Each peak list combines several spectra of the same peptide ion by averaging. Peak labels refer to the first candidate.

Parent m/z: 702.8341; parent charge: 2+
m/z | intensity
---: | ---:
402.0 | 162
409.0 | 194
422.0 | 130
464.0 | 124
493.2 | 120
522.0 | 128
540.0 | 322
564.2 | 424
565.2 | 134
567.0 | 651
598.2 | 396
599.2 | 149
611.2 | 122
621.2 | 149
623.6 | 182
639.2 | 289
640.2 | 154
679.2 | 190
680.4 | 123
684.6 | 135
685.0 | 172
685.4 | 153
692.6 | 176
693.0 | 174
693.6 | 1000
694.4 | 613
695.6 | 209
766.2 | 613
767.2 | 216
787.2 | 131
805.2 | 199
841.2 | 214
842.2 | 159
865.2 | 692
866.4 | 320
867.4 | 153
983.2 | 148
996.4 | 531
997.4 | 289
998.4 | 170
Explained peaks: y4 (422.0), y5 +A (493.2), y6 +A (564.2), y7 +D (679.2), y8 +S (766.2), y9 +V (865.2), y10 +M (996.4), y11(2+) +H (567.0), b4 (409.0), b5 +M (540.0), b6 +V (639.2), b8 +SD (841.2), b10 +AA (983.2), b5-H2O (522.0), b6-H2O (621.2), a6 (611.2), precursor-H2O(2+) (693.6), y6 13C (565.2), b6 13C (640.2), y8 13C (767.2), y10 13C (997.4)
Call: ASLHMVSDAAGSMK
Confidence: 0.99
Molecular formula: C57H97N17O20S2; Theoretical neutral mass: 1403.6537 Da; Share of listed intensity explained: 63%; Bond coverage: 8 of 13; Order not shown by the fragments: A1-L3, G11-K14

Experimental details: Biological source: Danio rerio. Note that fragmentation was by CID. Fragment m/z values are accurate only to about 0.5.